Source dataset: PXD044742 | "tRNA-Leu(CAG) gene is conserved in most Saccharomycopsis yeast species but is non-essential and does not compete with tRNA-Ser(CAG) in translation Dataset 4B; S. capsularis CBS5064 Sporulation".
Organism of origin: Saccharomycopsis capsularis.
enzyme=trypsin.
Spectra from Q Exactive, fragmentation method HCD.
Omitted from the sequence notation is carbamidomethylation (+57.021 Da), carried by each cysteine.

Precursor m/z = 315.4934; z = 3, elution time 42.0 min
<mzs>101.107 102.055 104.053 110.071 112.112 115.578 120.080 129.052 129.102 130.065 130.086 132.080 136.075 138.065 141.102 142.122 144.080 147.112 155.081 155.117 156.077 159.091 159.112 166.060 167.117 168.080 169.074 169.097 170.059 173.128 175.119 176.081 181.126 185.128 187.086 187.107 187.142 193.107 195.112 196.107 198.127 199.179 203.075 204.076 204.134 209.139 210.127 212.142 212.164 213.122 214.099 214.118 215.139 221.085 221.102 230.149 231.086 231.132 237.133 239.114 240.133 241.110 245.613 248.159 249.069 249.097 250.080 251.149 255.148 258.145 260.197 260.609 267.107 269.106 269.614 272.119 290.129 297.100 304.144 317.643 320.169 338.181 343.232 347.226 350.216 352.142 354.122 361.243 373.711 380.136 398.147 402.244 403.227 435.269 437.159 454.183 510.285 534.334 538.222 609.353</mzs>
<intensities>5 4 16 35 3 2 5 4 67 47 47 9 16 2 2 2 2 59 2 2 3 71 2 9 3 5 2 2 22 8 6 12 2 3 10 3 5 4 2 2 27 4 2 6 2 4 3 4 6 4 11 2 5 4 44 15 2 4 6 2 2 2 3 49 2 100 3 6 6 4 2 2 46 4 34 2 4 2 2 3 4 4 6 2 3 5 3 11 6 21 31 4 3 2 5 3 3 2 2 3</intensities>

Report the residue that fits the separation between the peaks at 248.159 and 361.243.
Taking the difference yields 113.084, in agreement with leucine or isoleucine (L/I), residue mass 113.084.

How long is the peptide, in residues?
7 residues.

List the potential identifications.
EHMWLTK, 85%

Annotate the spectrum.
| m/z | ion |
|---|---|
| 101.107 | immonium K |
| 102.055 | a1 |
| 104.053 | immonium M |
| 110.071 | immonium H |
| 115.578 | y2-H2O++ |
| 129.102 | y1-H2O |
| 130.086 | y1-NH3 |
| 147.112 | y1 |
| 159.091 | immonium W |
| 181.126 | y3++ |
| 187.142 | internal-LT-CO |
| 215.139 | internal-LT |
| 230.149 | y2-H2O |
| 231.132 | y2-NH3 |
| 239.114 | a2 |
| 241.110 | internal-HM-CO |
| 248.159 | y2 |
| 249.097 | b2-H2O |
| 267.107 | b2 |
| 269.106 | internal-HM |
| 343.232 | y3-H2O |
| 361.243 | y3 |
| 380.136 | b3-H2O |
| 398.147 | b3 |